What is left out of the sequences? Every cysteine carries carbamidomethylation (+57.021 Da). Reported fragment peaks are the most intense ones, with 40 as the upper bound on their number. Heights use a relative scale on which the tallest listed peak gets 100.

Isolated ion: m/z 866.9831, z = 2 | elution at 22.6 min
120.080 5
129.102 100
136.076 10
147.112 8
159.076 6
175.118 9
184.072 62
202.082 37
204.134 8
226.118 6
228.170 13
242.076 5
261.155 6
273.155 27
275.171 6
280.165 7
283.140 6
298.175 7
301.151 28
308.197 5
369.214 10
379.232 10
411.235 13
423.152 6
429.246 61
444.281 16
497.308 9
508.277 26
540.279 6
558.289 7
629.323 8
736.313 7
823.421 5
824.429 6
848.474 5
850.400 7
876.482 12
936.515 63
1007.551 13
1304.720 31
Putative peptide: [+43.0058]-SAVKPTVAPPLAEPGAGK, near certain
Elemental formula: C77H129N21O24; Monoisotopic mass: 1731.9519 Da; Bonds covered: 11 of 17; Source protein: Dihydrolipoyllysine-residue succinyltransferase component of 2-oxoglutarate dehydrogenase complex, mitochondrial (DLST, P36957); Residues whose order the peaks leave open: S1-A2, P5-V7, P9-L11, P14-G15
Peak labels:
120.080 5 ?
129.102 100 y1-H2O
136.076 10 ?
147.112 8 y1
159.076 6 ?
175.118 9 ?
184.072 62 b2-H2O
202.082 37 b2
204.134 8 y2
226.118 6 int(PGA)
228.170 13 int(VK)
242.076 5 ?
261.155 6 ?
273.155 27 a3
275.171 6 y3
280.165 7 int(PTV-H2O)
283.140 6 b3-H2O
298.175 7 int(PTV)
301.151 28 b3
308.197 5 int(PPL)
369.214 10 int(PTVA)
379.232 10 int(APPL)
411.235 13 b4-H2O
423.152 6 ?
429.246 61 b4
444.281 16 ?
497.308 9 ?
508.277 26 int(PPLAE)
540.279 6 y6-H2O
558.289 7 y6
629.323 8 y7
736.313 7 ?
823.421 5 ?
824.429 6 ?
848.474 5 ?
850.400 7 ?
876.482 12 ?
936.515 63 y10
1007.551 13 y11
1304.720 31 b13

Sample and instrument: The material is from Homo sapiens. Experimental condition: material: lung tissue; clinical group: lung squamous cell carcinoma tumor; method: label-free LC-MS/MS, Q Exactive, basic reversed-phase fractionation; fraction: bRPLC fraction 12. Ions fragmented via HCD.